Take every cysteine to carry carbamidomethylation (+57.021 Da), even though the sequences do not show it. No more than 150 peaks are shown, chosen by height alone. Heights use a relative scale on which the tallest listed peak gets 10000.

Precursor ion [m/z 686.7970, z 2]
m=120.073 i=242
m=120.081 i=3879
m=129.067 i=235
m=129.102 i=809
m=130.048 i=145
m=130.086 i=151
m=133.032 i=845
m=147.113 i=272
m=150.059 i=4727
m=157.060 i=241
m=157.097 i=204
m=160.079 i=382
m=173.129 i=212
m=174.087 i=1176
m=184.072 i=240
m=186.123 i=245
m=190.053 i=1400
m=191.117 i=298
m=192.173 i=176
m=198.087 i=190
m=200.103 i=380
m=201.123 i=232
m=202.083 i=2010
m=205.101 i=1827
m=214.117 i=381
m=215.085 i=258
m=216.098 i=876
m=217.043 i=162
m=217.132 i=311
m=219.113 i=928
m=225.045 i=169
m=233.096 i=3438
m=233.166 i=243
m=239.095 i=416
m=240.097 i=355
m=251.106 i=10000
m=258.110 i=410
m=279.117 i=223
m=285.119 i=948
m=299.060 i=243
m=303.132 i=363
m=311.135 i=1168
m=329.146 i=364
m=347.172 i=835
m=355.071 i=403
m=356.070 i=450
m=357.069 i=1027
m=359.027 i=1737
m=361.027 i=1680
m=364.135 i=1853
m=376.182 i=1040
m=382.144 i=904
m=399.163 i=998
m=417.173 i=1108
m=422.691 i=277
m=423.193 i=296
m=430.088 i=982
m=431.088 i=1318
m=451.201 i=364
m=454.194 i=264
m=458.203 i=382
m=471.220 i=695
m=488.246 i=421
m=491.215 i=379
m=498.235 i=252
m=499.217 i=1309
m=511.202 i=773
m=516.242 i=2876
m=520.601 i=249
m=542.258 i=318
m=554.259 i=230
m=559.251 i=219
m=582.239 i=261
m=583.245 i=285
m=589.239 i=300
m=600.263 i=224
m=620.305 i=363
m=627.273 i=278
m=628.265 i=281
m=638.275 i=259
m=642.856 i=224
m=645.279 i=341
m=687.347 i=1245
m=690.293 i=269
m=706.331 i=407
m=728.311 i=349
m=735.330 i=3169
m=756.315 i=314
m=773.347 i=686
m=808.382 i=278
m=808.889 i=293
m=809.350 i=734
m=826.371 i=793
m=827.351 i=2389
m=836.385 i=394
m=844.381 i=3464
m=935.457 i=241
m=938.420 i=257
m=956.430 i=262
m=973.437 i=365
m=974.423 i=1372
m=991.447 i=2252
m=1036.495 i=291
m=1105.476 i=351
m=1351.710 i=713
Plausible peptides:
#1 NSTNVEQAFMTM (confident, 99%)
Modifications: none
Elemental formula: C56H89N15O21S2
Monoisotopic mass: 1371.5799 Da
Share of listed intensity explained: 66%
Cleavages seen: 10 of 11
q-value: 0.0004
What each peak is:
- 150.059: y1
- 251.106: y2
- 382.144: y3
- 600.263: y5
- 728.311: y6
- 956.430: y8
- 202.083: b2
- 303.132: b3
- 417.173: b4
- 516.242: b5
- 645.279: b6
- 773.347: b7
- 844.381: b8
- 991.447: b9
- 233.096: y2-H2O
- 364.135: y3-H2O
- 511.202: y4-H2O
- 582.239: y5-H2O
- 938.420: y8-H2O
- 184.072: b2-H2O
- 285.119: b3-H2O
- 399.163: b4-H2O
- 498.235: b5-H2O
- 499.217: b5-NH3
- 627.273: b6-H2O
- 628.265: b6-NH3
- 756.315: b7-NH3
- 826.371: b8-H2O
- 827.351: b8-NH3
- 973.437: b9-H2O
- 974.423: b9-NH3
- 1105.476: b10-NH3
- 174.087: a2
- 488.246: a5
- 186.123: int. NV-CO
- 191.117: int. AF-CO
- 198.087: int. TN-H2O
- 200.103: int. QA
- 214.117: int. NV
- 216.098: int. TN
- 219.113: int. AF
- 240.097: int. EQ-H2O
- 258.110: int. EQ
- 279.117: int. FM
- 311.135: int. EQA-H2O
- 329.146: int. EQA
- 347.172: int. QAF
- 451.201: int. AFMT
- 471.220: int. NVEQ
- 120.081: imm F

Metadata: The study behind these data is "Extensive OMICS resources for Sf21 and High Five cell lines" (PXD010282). Organisms in this study: Spodoptera frugiperda and Trichoplusia ni. Experimental condition: strain: High Five; material: cells; extract: tryptic peptides, high pH reversed-phase prefractionated; method: MaxQuant Andromeda peak list, HCD FTMS. The protein sample was treated with trypsin for digestion. Peaks come from MaxQuant's processed lists, in which most multiply charged fragments are given as 1+.